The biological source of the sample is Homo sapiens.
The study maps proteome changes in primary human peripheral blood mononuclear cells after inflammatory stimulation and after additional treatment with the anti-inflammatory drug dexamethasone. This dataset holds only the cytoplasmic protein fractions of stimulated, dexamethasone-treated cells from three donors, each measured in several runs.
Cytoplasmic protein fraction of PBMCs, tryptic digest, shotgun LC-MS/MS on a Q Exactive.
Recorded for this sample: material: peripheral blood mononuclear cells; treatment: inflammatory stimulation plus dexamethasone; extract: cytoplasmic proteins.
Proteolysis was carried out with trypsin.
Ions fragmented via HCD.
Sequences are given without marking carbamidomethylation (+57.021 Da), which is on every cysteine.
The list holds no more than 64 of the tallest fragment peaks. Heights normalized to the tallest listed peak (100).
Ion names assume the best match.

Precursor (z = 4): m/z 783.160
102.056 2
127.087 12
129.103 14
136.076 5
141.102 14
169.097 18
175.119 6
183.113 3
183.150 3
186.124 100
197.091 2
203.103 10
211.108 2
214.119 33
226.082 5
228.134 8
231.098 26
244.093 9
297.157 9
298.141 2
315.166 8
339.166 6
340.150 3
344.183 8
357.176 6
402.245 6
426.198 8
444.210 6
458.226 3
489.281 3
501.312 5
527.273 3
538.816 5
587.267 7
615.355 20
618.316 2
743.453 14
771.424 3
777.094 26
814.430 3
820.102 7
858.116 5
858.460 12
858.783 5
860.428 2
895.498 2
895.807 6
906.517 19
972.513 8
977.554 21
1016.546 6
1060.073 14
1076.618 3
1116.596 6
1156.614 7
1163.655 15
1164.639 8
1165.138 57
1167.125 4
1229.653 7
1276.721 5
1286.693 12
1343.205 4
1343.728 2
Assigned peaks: 175.12 is y1+ +R; 402.25 is y4+ +VGA; 501.31 is y5+ +V; 615.36 is y6+ +N; 743.45 is y7+ +K; 906.52 is y8+ +Y; 977.55 is y9+ +A; 489.28 is y9++; 1076.62 is y10+ +V; 538.82 is y10++; 1163.66 is y11+ +S; 1276.72 is y12+ +L; 1016.55 is y18++; 1060.07 is y19++ +S; 1116.60 is y20++ +L; 1165.14 is y21++ +P; 777.09 is y21+++; 1229.65 is y22++ +E; 820.10 is y22+++; 858.46 is y23+++ +N(deam); 1343.73 is y24++ +L; 214.12 is b2+ +NV; 315.17 is b3+ +T; 444.21 is b4+ +E; 1156.61 is y21-NH3++; 197.09 is b2-NH3+; 297.16 is b3-H2O+; 298.14 is b3-NH3+; 426.20 is b4-H2O+; 186.12 is a2+; 203.10 is int TE-CO; 226.08 is int NE-H2O; 228.13 is int NL; 231.10 is int TE; 244.09 is int NE; 344.18 is int TEL; 102.06 is imm(E); 136.08 is imm(Y)
Possible peptides: {"NVTELN(deam)EPLSNEERNLLSVAYKNVVGAR": "70%", "NVTELNEPLSNEERNLLSVAYKNVVGAR at M+1": "25%"}
Protein: 14-3-3 protein gamma (YWHAG, P61981) | Neutral mass: 3128.611 Da